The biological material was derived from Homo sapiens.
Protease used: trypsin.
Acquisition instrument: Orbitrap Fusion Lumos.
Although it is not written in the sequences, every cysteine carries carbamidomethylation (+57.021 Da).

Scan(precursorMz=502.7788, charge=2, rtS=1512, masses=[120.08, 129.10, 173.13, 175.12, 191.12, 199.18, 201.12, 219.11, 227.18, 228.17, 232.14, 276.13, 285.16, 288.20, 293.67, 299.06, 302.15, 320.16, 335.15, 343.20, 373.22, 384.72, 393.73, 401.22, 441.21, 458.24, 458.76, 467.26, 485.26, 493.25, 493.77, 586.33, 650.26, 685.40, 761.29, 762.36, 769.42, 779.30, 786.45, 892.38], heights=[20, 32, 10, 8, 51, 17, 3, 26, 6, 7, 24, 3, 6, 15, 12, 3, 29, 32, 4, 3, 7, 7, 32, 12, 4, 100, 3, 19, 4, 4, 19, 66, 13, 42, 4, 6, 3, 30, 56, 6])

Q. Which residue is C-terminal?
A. Arginine [R].

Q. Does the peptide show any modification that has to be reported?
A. Negative.

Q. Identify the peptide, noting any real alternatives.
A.
1. AFTVKPEGR (confidence 0.99)

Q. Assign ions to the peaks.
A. 175.12 y1, 232.14 y2, 458.24 y4, 586.33 y5, 293.67 y5(2+), 685.40 y6, 343.20 y6(2+), 786.45 y7, 393.73 y7(2+), 467.26 y8(2+), 219.11 b2, 320.16 b3, 441.21 y4-17, 285.16 y5-17(2+), 769.42 y7-17, 384.72 y7-18(2+), 302.15 b3-18, 401.22 b4-18, 191.12 a2, 493.77 prec-18(2+), 173.13 TV-28 internal, 201.12 TV internal, 228.17 VK internal, 120.08 Imm-F

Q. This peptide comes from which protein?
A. RUS family member 1 (RUSF1, Q96GQ5), residues 47 to 55.